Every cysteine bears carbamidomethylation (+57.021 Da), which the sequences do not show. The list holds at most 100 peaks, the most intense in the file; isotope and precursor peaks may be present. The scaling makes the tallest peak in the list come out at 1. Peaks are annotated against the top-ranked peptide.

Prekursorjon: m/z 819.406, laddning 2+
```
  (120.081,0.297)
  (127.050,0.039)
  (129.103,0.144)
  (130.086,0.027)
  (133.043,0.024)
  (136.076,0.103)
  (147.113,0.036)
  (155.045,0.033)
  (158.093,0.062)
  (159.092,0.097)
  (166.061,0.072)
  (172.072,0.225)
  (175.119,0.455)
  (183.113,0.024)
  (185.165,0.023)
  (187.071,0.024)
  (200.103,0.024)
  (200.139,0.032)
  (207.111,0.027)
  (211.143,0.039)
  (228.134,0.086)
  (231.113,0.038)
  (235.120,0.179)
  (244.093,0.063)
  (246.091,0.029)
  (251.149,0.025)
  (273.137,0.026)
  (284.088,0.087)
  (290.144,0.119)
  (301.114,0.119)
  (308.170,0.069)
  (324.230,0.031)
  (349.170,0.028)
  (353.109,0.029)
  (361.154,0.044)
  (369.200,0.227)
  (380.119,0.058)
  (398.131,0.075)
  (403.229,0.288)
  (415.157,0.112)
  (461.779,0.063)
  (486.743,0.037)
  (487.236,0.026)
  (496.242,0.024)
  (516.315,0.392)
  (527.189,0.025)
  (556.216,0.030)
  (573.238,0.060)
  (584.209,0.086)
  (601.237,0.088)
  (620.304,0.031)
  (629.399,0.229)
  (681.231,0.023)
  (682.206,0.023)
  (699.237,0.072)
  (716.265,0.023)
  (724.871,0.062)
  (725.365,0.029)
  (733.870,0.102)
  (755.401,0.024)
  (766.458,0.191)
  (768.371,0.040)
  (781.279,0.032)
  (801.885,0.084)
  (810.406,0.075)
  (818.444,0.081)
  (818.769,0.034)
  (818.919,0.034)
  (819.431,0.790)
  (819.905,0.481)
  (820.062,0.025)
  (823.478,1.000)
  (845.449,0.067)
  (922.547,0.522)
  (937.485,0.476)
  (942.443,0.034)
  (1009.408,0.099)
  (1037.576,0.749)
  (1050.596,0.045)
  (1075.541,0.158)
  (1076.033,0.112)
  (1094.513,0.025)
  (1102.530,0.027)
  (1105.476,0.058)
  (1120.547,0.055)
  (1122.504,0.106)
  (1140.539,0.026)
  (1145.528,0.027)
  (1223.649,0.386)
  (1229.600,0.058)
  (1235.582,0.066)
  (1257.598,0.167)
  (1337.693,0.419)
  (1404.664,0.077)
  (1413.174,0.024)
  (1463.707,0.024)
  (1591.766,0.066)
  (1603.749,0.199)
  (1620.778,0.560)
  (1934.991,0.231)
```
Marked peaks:
- y1 +R, 175.119
- y2 +D, 290.144
- y3 +L, 403.229
- y4 +I, 516.315
- y5 +I, 629.399
- y6 +H, 766.458
- y7 +G, 823.478
- y8 +V, 922.547
- y8^2, 461.779
- y9 +D, 1037.576
- y10 +W, 1223.649
- y11 +N, 1337.693
- y12^2 +E, 733.870
- b2 +GN, 172.072
- b3 +E, 301.114
- b4 +N, 415.157
- b5 +W, 601.237
- b6 +D, 716.265
- b9 +VGH, 1009.408
- b10 +I, 1122.504
- b11 +I, 1235.582
- b13 +LD, 1463.707
- y1-17, 158.093
- y12-18^2, 724.871
- b2-17, 155.045
- b3-17, 284.088
- b4-17, 398.131
- b5-17, 584.209
- b6-17, 699.237
- b10-17, 1105.476
- a5, 573.238
- precursor-18^2, 810.406
- int. NE, 244.093
- int. HI, 251.149
- int. GHI, 308.170
- imm W, 159.092
Possible peptides:
* GNENWDVGHIILDR, 99%
Modified residues: none | Chemical formula: C71H108N22O23 | Backbone bonds with an ion: 12 of 13

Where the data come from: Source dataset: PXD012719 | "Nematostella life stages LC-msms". This one is from Nematostella vectensis. enzyme=trypsin. Measurements were performed with Q Exactive as the instrument. Fragment peaks have been charge-reduced to 1+ wherever their charge could be determined.